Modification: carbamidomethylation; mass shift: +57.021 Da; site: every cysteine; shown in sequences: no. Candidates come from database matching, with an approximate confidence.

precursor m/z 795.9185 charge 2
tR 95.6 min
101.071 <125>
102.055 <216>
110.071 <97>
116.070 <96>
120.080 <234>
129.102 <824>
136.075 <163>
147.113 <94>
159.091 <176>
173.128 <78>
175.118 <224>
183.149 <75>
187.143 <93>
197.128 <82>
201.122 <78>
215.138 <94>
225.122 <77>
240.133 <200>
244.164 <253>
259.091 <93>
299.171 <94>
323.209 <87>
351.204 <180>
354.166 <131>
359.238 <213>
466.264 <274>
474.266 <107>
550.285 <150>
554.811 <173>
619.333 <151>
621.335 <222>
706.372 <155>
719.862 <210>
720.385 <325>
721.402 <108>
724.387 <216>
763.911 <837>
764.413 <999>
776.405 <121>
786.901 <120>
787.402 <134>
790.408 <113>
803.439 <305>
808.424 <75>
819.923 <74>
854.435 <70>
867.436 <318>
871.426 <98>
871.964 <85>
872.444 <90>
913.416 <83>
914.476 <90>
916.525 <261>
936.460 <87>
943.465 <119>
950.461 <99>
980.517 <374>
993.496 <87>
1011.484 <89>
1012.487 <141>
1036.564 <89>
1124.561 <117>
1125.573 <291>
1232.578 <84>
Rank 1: (-17.03)-QLEEKLM(+15.99)VFDLAR
Confidence in the match: 0.99
Modifications: cyclisation to pyroglutamate on the N-terminus and oxidation on M7
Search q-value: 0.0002
Fragment ions:
101.071: imm. Q
102.055: imm. E
120.080: imm. F
175.118: y1
197.128: a2
225.122: b2
354.166: b3
359.238: y3
474.266: y4
554.811: y9 2+
619.333: y10 2+
621.335: y5
706.372: b6-H2O
724.387: b6
763.911: p-CH4SO 2+
764.413: p-CH4SO 2+ iso1
786.901: p-H2O 2+
787.402: p-NH3 2+
803.439: y7-CH4SO
867.436: y7
871.426: b7
916.525: y8-CH4SO
980.517: y8
1232.578: b10

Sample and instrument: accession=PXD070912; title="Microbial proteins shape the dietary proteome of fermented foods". Sample details: material: tempeh; extract: SDS lysate, S-Trap tryptic peptides. The protein sample was treated with trypsin for digestion. Precursors were fragmented using HCD; instrument: Orbitrap Exploris 480.